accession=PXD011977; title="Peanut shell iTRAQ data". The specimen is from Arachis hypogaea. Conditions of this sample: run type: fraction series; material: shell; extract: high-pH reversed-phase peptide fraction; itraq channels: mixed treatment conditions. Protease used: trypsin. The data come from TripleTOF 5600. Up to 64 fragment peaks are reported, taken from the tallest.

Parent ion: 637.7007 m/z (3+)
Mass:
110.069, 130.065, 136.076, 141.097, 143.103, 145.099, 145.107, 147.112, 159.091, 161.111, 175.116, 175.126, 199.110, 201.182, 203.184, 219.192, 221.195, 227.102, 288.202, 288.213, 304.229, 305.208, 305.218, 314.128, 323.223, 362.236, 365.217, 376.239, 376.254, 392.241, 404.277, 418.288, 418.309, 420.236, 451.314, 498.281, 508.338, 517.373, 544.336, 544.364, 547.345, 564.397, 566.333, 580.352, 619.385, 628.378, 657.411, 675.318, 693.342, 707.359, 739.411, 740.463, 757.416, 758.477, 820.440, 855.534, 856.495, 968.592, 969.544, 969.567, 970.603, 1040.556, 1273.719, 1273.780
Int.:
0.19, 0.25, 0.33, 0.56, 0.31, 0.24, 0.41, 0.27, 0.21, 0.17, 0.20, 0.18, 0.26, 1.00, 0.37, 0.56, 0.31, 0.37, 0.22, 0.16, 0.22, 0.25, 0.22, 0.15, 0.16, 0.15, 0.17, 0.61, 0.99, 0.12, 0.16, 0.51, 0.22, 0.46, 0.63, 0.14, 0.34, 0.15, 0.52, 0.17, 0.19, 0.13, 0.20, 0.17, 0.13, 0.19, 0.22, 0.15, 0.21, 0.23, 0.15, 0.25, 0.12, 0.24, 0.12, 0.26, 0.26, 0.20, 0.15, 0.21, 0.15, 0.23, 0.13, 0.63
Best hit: (+304.21)-APAITLPESFEK(+304.21) - confident
Modifications: an iTRAQ 8-plex tag on the N-terminus and an iTRAQ 8-plex tag on K12; Chemical formula: C74[13C]14H143N19[15N]2O25; Share of listed intensity explained: 21%; Backbone bonds with an ion: 8 of 11; Stretches of unproven order: P2-A3, E8-F10
Annotation: intact tag at 305.208, b1 at 376.254, y1 at 451.314, b3 at 544.336, y2 at 580.352, b4 at 657.411, b5-18 at 740.463, b5 at 758.477, b7 at 968.592, y6 at 1040.556